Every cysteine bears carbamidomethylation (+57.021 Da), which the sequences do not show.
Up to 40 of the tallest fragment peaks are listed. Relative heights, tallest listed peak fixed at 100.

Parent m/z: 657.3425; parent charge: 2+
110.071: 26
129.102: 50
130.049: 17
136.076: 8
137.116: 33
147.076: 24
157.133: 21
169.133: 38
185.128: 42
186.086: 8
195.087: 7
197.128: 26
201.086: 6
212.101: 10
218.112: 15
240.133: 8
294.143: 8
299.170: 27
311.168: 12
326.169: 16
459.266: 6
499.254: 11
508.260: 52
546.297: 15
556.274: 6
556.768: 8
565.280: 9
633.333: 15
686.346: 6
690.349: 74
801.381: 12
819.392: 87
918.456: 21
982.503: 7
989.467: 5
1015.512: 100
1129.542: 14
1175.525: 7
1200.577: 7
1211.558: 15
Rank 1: IANPVEGSSGRQV
Confidence: 99%
Other possibilities: n/a
Mods: none
Elemental formula: C54H92N18O20
Monoisotopic mass: 1312.6735 Da
Intensity explained: 70%
Taxon: Homo sapiens
Observed mass: 1312.670 Da
Stretches of unproven order: I1-A2, G10-V13
Fragment ions: a2 (157.133); internal-PV-CO (169.133); b2 (185.128); internal-AN (186.086); internal-PV (197.128); internal-NP (212.101); b3 (299.170); internal-NPV (311.168); internal-PVE (326.169); y4 (459.266); y10-H2O^2+ (499.254); y10^2+ (508.260); y5 (546.297); y11-H2O^2+ (556.274); y11-NH3^2+ (556.768); y11^2+ (565.280); y6 (633.333); y7 (690.349); y8-H2O (801.381); y8 (819.392); y9 (918.456); y10 (1015.512)

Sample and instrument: Sample organism: Homo sapiens. Recorded for this sample: material: cell lysate; method: SILAC, Q Exactive; silac pair: MCF-10A vs MCF-7. The fragments were produced by HCD.